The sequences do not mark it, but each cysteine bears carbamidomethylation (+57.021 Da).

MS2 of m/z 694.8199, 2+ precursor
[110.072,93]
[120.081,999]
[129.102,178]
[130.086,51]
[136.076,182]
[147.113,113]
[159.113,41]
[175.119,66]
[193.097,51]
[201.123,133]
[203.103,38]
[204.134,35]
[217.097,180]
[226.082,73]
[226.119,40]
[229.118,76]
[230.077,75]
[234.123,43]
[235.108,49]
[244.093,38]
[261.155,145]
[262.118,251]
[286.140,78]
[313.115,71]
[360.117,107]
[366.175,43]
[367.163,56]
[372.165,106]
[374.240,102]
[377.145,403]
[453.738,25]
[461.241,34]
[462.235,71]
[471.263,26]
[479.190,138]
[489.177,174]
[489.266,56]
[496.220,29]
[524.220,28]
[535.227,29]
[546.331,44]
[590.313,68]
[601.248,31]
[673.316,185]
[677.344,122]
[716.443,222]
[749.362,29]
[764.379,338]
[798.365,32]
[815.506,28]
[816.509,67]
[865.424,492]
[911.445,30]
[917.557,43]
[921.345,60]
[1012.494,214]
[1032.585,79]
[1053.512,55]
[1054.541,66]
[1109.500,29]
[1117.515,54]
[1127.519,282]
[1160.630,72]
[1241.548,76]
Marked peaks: 120.08 imm. F, 129.10 y1-H2O, 130.09 y1-NH3, 147.11 y1, 201.12 int(DL-CO), 229.12 int(DL), 230.08 int(ND), 234.12 a2, 261.16 y2, 262.12 b2, 360.12 b3-NH3, 374.24 y3, 377.15 b3, 489.27 y4, 590.31 y5, 677.34 y6, 764.38 y7, 865.42 y8, 1012.49 y9, 1109.50 y10-H2O, 1127.52 y10
Candidate: FNDFTSSTDLNK
Match confidence: 0.99
Competing matches: nothing close
Modifications: none
Theoretical neutral mass: 1387.6256 Da
Mass error: -0.2 ppm
Explained intensity: 59%
Cleavages seen: 10 of 11
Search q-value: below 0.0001
Protein match: CBM1 domain-containing protein (SMACR_09184, A0A8S8ZIG8)
Taxon: Sordaria macrospora

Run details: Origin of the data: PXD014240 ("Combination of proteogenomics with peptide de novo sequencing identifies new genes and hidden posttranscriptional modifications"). The sample under study is from Sordaria macrospora. The sample: strain: R19027 (wild type); genotype: wild type; genome: PRJNA391581; material: mycelium; time: 7 days; medium: BMM liquid medium; method: trypsin digestion, pH 8. Proteins were subjected to digestion with trypsin.